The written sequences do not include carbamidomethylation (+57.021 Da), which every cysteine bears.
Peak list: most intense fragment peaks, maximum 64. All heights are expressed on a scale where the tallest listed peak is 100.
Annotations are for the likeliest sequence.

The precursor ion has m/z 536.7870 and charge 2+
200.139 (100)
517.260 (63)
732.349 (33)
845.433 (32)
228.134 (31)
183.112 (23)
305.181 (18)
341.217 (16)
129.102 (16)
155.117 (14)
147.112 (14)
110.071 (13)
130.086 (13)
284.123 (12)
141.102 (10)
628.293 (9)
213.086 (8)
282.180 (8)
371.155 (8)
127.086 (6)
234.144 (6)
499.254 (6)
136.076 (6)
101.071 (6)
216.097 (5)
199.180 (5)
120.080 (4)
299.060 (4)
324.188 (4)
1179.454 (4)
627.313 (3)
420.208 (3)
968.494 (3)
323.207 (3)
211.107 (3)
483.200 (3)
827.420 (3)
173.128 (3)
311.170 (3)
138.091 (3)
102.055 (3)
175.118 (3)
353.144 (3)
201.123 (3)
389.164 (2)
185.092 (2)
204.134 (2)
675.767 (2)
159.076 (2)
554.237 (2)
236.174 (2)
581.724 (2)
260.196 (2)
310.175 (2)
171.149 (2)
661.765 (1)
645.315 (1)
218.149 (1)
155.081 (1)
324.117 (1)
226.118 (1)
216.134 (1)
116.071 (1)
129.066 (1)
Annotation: 147.112 (y1), 234.144 (y2), 305.181 (y3), 420.208 (y4), 517.260 (y5), 645.315 (y6), 732.349 (y7), 845.433 (y8), 228.134 (b2), 341.217 (b3), 129.102 (y1-H2O), 130.086 (y1-NH3), 216.134 (y2-H2O), 499.254 (y5-H2O), 627.313 (y6-H2O), 628.293 (y6-NH3), 827.420 (y8-H2O), 211.107 (b2-NH3), 323.207 (b3-H2O), 324.188 (b3-NH3), 200.139 (a2), 159.076 (internal AS), 173.128 (internal LS-CO), 183.112 (internal LS-H2O), 185.092 (internal PD-CO), 201.123 (internal LS), 213.086 (internal PD), 216.097 (internal SQ), 226.118 (internal QP), 284.123 (internal PDA), 371.155 (internal PDAS), 101.071 (immonium Q)
Rank 1: NLLSQPDASK (confidence 99%)
Precursor mass error: +3.2 ppm
Matched intensity: 79%
Bond coverage: 8 of 9
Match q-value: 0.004
Measured neutral mass: 1071.559 Da

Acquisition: Protease: trypsin. Recorded on Q Exactive. Fragment m/z values are singly charged equivalents where a charge could be assigned, and as recorded otherwise.